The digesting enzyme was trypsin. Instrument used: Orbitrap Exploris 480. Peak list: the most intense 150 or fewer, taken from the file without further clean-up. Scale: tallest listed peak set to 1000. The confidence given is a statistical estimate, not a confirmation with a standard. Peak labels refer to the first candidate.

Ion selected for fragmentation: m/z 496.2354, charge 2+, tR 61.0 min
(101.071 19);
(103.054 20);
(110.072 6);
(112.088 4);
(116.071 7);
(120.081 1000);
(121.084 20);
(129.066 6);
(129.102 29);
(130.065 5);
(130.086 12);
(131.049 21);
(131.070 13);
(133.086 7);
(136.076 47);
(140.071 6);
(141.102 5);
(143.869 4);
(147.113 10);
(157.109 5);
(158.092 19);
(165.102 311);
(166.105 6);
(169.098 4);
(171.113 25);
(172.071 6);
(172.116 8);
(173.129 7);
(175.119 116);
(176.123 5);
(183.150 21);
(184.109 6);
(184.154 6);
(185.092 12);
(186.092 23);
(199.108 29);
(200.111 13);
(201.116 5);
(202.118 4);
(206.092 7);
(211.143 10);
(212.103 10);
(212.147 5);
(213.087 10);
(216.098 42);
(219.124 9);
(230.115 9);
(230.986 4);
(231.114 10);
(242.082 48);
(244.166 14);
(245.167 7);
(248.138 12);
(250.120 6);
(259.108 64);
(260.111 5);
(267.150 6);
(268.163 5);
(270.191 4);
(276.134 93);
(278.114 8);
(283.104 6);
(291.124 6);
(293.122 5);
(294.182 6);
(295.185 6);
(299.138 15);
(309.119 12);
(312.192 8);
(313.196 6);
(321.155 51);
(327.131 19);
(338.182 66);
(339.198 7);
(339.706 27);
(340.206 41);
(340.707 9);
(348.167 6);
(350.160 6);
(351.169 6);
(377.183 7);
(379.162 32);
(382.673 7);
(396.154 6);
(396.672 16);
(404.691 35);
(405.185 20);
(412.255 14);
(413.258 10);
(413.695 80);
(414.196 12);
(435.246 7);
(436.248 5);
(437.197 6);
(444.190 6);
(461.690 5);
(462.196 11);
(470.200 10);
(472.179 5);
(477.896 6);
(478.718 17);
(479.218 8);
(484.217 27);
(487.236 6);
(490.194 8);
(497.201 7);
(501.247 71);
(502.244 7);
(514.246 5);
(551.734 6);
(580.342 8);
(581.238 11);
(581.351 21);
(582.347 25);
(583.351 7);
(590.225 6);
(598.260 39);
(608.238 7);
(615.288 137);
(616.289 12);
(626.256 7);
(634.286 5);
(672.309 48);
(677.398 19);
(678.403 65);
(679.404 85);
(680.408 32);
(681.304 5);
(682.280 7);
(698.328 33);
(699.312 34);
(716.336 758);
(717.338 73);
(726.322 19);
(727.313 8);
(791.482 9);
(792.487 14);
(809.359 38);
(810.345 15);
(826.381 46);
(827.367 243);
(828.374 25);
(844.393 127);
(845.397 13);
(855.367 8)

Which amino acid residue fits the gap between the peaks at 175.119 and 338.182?
A gap of 163.063 fits tyrosine (Y), residue mass 163.063.

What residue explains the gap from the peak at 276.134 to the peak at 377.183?
They sit 101.049 apart, and that matches threonine (T) (residue mass 101.048).

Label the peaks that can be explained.
* 175.119 = y1 +R
* 338.182 = y2 +Y
* 501.247 = y3 +Y
* 615.288 = y4 +N
* 716.336 = y5 +T
* 844.393 = y6 +Q
* 276.134 = b2 +FQ
* 377.183 = b3 +T
* 157.109 = y1-18
* 158.092 = y1-17
* 321.155 = y2-17
* 484.217 = y3-17
* 598.260 = y4-17
* 698.328 = y5-18
* 699.312 = y5-17
* 350.160 = y5-17^2
* 826.381 = y6-18
* 827.367 = y6-17
* 413.695 = y6-18^2
* 259.108 = b2-17
* 248.138 = a2
* 202.118 = int QT-28
* 212.103 = int QT-18
* 216.098 = int TN
* 230.115 = int QT
* 250.120 = int NY-28
* 278.114 = int NY
* 299.138 = int YY-28
* 327.131 = int YY
* 379.162 = int TNY
* 101.071 = imm Q
* 112.088 = imm R-17
* 120.081 = imm F
* 136.076 = imm Y
* 121.084 = imm F M+1
* 176.123 = y1 M+1
* 260.111 = b2-17 M+1
* 414.196 = y6-18^2 M+1
* 616.289 = y4 M+1
* 717.338 = y5 M+1
* 828.374 = y6-17 M+1
* 845.397 = y6 M+1

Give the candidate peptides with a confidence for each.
{"FQTNYYR": 0.99}

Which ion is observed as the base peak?
m/z 120.081 is due to imm F, that is, the immonium ion of phenylalanine.

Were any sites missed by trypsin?
The peptide contains none.

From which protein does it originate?
Uncharacterized protein YBR255C-A (YBR255C-A, Q3E776), residues 82 to 88.

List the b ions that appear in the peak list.
b2 and b3.